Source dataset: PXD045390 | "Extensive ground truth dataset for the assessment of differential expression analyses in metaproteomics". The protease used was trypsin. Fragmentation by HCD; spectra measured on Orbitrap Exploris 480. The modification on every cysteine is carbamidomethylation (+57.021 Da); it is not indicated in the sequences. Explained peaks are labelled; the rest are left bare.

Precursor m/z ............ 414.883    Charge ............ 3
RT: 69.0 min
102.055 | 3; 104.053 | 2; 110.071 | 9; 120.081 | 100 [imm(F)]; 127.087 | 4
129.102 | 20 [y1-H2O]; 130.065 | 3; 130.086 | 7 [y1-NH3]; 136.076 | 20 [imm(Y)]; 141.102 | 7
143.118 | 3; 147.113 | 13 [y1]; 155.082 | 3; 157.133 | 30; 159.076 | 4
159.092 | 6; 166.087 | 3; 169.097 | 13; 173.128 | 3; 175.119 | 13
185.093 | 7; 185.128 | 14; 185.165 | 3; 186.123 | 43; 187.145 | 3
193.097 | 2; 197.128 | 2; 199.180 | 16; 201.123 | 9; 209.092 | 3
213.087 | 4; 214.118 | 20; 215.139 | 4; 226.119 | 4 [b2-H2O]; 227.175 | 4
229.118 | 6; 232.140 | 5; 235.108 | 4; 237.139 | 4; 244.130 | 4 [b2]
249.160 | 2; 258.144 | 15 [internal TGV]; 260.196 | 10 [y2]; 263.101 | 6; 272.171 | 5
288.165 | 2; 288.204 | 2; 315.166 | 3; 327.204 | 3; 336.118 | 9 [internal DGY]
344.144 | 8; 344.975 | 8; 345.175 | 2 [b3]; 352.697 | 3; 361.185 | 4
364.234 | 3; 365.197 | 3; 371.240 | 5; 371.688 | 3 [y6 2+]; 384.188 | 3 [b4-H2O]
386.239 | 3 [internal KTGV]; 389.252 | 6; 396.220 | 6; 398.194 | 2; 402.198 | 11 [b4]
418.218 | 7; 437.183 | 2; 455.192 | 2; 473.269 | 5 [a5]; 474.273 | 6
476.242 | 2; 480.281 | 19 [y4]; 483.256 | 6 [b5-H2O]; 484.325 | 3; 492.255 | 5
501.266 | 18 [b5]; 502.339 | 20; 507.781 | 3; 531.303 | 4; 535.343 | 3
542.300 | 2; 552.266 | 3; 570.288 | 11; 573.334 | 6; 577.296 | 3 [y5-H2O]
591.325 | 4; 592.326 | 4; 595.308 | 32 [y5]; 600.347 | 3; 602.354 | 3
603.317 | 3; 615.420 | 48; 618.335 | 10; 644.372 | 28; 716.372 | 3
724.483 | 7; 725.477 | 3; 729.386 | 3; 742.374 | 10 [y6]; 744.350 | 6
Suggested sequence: DKTGVFDGYIK
P(correct): 99%
Calculated mass: 1241.6292 Da | Matched intensity: 37% | Bonds covered: 8 of 10 | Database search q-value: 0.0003 | Measured neutral mass: 1241.627 Da